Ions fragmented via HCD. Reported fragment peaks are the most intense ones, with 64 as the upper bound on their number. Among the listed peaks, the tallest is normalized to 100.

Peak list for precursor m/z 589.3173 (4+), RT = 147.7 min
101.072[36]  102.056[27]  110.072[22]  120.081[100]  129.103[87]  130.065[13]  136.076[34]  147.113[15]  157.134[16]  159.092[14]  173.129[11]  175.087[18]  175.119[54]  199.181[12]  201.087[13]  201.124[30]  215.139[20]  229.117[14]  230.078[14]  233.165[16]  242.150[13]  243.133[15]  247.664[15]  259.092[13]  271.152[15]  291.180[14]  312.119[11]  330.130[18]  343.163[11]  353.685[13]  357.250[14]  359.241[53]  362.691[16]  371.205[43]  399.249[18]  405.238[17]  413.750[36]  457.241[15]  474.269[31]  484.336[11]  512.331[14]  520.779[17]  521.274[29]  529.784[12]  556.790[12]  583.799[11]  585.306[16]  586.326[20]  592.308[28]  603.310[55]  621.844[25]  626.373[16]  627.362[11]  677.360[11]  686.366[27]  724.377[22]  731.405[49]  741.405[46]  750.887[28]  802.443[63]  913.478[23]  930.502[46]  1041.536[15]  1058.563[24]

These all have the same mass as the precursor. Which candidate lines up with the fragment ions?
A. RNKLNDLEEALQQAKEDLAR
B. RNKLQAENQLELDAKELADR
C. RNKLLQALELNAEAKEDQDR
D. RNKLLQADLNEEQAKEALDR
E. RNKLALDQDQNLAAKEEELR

A

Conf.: confident, 99%
Fragment assignments: 101.072 -> imm. Q | 102.056 -> imm. E | 175.119 -> y1+ | 201.087 -> int EA | 201.124 -> int DL-CO | 215.139 -> int LE-CO | 229.117 -> int DL | 230.078 -> int ND | 242.150 -> int LQ | 243.133 -> int LE | 247.664 -> b4-H2O++ | 259.092 -> int EE | 271.152 -> b2+ | 312.119 -> int EEA-H2O | 330.130 -> int EEA | 343.163 -> int LND | 359.241 -> y3+ | 362.691 -> b6-NH3++ | 371.205 -> b6++ | 399.249 -> b3+ | 457.241 -> y4-NH3+ | 474.269 -> y4+ | 484.336 -> a4+ | 512.331 -> b4+ | 520.779 -> y9-H2O++ | 521.274 -> y9-NH3++ | 529.784 -> y9++ | 556.790 -> b9++ | 583.799 -> b10-NH3++ | 586.326 -> y10++ | 592.308 -> b10++ | 603.310 -> y5+ | 621.844 -> y11++ | 626.373 -> b5+ | 677.360 -> y12-H2O++ | 686.366 -> y12++ | 724.377 -> b6-NH3+ | 731.405 -> y6+ | 741.405 -> b6+ | 750.887 -> y13++ | 802.443 -> y7+ | 913.478 -> y8-NH3+ | 930.502 -> y8+ | 1041.536 -> y9-NH3+ | 1058.563 -> y9+